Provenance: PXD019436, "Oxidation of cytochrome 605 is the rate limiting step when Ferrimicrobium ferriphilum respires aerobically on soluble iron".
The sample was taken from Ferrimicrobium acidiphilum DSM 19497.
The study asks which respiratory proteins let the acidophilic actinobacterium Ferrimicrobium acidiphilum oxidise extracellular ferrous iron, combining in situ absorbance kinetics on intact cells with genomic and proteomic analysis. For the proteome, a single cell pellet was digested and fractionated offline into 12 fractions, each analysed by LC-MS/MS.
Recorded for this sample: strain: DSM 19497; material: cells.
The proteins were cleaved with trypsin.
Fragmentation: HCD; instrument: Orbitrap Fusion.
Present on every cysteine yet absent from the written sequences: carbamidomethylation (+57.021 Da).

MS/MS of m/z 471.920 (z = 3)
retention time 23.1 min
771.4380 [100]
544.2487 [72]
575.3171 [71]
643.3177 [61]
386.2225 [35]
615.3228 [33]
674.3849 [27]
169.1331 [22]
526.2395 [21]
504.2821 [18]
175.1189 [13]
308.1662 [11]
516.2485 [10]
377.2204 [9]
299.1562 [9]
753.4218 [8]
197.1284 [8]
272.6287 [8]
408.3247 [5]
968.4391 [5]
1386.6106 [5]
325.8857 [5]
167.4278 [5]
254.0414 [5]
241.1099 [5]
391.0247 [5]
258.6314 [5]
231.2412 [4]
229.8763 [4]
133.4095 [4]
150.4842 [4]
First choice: ARDNSVPVATIDR
Estimated confidence: 99%
Other contenders: none in contention
Backbone bonds with an ion: 6 of 12
Source protein: Probable transcriptional regulatory protein FEAC_02710 (FEAC_02710, A0A0D8FY58)
Protein positions: 56-68
Organism: Ferrimicrobium acidiphilum
Order not fixed by the main ion series: A1-S5, T10-D12
Peak identities: 175.1189 is y1; 504.2821 is y4; 575.3171 is y5; 674.3849 is y6; 771.4380 is y7; 386.2225 is y7(2+); 544.2487 is b5; 272.6287 is b5(2+); 643.3177 is b6; 753.4218 is y7-H2O; 377.2204 is y7-H2O(2+); 526.2395 is b5-H2O; 615.3228 is a6; 169.1331 is internal VP-CO; 197.1284 is internal VP